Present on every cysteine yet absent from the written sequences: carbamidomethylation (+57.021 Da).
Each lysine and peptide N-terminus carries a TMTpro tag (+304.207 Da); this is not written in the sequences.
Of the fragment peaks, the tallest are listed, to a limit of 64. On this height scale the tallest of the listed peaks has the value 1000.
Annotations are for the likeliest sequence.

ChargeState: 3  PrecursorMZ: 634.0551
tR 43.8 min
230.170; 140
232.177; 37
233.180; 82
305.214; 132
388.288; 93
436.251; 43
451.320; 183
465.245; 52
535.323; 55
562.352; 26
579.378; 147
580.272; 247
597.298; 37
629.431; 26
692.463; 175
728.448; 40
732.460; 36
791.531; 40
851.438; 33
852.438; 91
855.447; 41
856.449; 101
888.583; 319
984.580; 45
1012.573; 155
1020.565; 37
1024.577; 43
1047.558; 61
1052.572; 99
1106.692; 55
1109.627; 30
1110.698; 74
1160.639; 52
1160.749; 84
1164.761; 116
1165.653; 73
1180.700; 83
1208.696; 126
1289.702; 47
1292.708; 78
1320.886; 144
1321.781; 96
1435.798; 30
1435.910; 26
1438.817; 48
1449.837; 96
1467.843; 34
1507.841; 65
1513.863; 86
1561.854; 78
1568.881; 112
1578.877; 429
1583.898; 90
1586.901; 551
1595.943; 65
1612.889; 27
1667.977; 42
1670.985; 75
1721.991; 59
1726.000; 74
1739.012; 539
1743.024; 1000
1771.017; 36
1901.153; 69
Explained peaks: tag ion 305.214, y1 451.320, b1 465.245, y2-NH3 562.352, y2 579.378, b2 580.272, internal-KPV 629.431, y3 692.463, y4 791.531, y5 888.583, a3 984.580, b3 1012.573, b4 1109.627, a5 1180.700, b5 1208.696, y6 1320.886, b6 1321.781, y7 1435.910, b7 1449.837
First choice: CDKPVLQK - 99%
PTMs: only the fixed ones; Calculated monoisotopic mass: 1899.1433 Da; Explained intensity: 29%; Bonds covered: 7 of 7; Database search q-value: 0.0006; Peptide ends: one end was not made by the enzyme; Order taken from the database: none

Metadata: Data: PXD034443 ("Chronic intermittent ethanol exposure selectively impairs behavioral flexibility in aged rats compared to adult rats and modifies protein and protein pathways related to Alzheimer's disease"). The sample was taken from Rattus norvegicus. Sample conditions: material: hippocampus; time: aged (70 weeks old at start); tmt mix: ethanol gavage and water gavage rats; fraction: 12. enzyme=trypsin. Mass spectrometer used: Q Exactive HF.